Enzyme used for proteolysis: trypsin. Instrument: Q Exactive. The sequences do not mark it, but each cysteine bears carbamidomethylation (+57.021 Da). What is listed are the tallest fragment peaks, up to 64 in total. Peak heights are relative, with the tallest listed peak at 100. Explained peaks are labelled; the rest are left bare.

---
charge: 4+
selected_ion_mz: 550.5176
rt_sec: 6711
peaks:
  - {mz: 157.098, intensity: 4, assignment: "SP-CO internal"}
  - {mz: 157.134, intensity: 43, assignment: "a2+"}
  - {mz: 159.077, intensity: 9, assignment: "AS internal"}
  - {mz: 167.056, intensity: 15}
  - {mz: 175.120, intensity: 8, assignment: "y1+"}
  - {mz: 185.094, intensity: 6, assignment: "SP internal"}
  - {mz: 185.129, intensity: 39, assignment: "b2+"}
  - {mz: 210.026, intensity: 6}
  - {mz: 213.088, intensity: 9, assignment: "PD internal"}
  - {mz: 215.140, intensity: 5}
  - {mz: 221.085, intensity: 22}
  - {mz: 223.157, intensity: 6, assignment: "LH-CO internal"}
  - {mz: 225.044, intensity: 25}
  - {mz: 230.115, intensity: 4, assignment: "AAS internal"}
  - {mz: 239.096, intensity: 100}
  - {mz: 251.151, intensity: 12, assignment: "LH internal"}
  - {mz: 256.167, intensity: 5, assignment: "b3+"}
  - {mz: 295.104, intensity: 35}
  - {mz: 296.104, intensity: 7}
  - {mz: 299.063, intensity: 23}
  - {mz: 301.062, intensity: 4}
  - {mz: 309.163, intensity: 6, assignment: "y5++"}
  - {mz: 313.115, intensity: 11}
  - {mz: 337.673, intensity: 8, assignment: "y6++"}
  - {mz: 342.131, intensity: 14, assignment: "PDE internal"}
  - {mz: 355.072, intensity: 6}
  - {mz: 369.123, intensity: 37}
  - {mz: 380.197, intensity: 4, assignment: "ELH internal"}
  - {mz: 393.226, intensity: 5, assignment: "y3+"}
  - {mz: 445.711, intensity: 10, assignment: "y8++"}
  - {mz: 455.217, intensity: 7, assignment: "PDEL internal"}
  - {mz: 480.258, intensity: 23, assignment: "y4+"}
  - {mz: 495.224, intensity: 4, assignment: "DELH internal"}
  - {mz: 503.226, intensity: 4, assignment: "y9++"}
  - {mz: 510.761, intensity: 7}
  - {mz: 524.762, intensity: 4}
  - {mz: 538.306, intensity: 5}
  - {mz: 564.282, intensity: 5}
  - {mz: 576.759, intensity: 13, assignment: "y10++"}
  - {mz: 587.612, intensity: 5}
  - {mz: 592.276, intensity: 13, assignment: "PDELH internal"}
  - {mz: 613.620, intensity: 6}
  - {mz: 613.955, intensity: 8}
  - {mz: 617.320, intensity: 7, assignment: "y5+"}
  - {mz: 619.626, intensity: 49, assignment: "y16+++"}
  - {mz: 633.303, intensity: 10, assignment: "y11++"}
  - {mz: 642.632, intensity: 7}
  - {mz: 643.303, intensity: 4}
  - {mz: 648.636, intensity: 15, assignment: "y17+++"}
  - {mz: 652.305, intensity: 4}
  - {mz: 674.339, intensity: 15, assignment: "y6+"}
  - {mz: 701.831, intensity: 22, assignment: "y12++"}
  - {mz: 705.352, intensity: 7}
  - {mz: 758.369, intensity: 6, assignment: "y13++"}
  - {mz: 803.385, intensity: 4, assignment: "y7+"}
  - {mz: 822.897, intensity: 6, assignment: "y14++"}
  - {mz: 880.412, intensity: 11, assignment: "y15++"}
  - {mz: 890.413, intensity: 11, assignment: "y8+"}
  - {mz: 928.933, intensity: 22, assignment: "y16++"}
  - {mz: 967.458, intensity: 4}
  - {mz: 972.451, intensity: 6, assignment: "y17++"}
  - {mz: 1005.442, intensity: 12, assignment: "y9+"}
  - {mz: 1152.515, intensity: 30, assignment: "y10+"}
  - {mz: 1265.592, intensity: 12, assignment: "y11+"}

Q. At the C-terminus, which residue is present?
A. Arginine (R)

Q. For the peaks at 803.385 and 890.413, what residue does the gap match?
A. For a gap of 87.028, the match is serine (S), with residue mass 87.032.

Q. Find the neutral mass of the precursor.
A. Multiplying (m/z − 1.00728) by 4 gives a neutral mass of 2198.041 Da.

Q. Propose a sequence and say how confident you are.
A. LAASPDELHIFDSEGHSFAR
Est. probability: 0.99
Other contenders: none

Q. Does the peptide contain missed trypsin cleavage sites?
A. None.

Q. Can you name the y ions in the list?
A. y1, y3, y4, y5, y6, y7, y8, y9, y10, y11, y12, y13, y14, y15, y16 and y17.

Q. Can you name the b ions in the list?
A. b2 and b3.